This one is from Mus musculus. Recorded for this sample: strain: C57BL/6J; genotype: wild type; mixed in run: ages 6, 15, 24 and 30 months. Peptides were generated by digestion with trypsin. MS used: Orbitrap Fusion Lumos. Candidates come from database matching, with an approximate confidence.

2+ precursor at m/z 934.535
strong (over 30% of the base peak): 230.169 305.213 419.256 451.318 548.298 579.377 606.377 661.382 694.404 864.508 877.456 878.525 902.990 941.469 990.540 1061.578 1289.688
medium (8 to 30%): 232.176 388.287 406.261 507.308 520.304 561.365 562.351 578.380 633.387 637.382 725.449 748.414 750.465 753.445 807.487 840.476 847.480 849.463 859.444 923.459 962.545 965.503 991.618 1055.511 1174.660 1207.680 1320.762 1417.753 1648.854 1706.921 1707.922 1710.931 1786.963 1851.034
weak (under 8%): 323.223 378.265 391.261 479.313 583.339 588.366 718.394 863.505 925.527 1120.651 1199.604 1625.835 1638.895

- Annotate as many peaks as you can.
  b5+ (877.456), y1+ (451.318), b2+ (548.298), b6+ (990.540), y2+ (579.377), b7+ (1061.578), b3+ (661.382), b9+ (1289.688), y3+ (694.404), cleaved tag (305.213), y5+ (878.525), b1+ (419.256), b4+ (748.414), y2-NH3+ (562.351), y4+ (807.487), y8+ (1207.680), b8+ (1174.660), b5-H2O+ (859.444), a2+ (520.304), a5+ (849.463), a6+ (962.545), a3+ (633.387), b10+ (1417.753), y9+ (1320.762), y2-H2O+ (561.365), a1+ (391.261), y7+ (1120.651), parent-H2O++ (925.527)

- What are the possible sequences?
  {"(+304.21)-NEISEIALDQK(+304.21)": 0.99}

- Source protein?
  Intraflagellar transport protein 80 homolog (Ift80, Q8K057), residues 461 to 471.

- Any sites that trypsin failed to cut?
  No, none.